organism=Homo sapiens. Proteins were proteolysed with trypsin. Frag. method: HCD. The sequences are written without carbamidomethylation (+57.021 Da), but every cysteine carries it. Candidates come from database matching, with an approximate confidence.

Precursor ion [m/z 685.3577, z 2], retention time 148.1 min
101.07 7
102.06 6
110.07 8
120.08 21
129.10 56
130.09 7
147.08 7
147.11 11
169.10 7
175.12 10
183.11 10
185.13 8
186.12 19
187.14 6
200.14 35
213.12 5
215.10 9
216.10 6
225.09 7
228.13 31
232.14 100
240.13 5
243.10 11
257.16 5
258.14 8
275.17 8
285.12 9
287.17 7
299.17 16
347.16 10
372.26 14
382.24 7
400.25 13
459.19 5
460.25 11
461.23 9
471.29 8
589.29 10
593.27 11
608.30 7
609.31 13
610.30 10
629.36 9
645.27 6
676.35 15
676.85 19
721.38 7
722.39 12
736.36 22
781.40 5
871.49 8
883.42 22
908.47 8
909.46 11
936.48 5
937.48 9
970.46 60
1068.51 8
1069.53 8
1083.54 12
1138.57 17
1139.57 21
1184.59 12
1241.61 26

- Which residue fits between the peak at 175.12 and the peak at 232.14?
  A residue mass of 57.02, that of glycine (G), matches the observed gap of 57.02.

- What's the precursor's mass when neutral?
  Result 1368.701 Da; calc: (m/z − 1.00728) × 2.

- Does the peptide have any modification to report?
  The answer is no.

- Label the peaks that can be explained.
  [(175.12, "y1"), (232.14, "y2"), (347.16, "y3"), (460.25, "y4"), (589.29, "y5"), (736.36, "y6"), (883.42, "y7"), (970.46, "y8"), (1083.54, "y9"), (1184.59, "y10"), (1241.61, "y11"), (186.12, "b2"), (287.17, "b3"), (400.25, "b4"), (1138.57, "b10"), (169.10, "b2-NH3"), (382.24, "b4-H2O"), (372.26, "a4"), (676.35, "precursor-H2O++"), (102.06, "Imm-E"), (120.08, "Imm-F"), (676.85, "precursor-H2O++ isotope"), (1139.57, "b10 isotope")]

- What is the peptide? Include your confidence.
  KGTISFFEIDGR [99%]

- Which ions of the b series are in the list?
  b2, b3, b4 and b10.

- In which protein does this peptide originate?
  Histone acetyltransferase KAT5 (KAT5, Q92993), residues 296 to 307.

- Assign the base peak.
  m/z 232.14: y2, the last 2 residues (GR), charge 1+.

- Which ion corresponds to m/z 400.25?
  Peak m/z 400.25 -> b4: the first 4 residues (KGTI), charge 1+.